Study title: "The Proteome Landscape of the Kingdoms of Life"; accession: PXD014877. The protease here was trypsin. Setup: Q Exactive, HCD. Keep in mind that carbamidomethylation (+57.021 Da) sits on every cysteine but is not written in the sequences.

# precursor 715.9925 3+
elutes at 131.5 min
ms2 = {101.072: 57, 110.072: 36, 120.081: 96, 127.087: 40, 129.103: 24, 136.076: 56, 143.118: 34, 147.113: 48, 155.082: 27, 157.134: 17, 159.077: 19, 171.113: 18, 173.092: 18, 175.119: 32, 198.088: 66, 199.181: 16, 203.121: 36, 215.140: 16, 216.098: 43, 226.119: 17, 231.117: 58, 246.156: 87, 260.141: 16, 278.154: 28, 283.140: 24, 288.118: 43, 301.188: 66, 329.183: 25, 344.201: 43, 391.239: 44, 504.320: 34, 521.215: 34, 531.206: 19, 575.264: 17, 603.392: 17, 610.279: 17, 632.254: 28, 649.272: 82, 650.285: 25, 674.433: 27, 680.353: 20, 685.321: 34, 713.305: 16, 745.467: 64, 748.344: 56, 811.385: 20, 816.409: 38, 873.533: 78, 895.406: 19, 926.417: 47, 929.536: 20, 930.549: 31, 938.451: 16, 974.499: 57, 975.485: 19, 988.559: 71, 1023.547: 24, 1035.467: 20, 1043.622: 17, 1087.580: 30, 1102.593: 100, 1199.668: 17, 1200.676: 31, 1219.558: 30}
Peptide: no confident match
Measured neutral mass: 2144.956 Da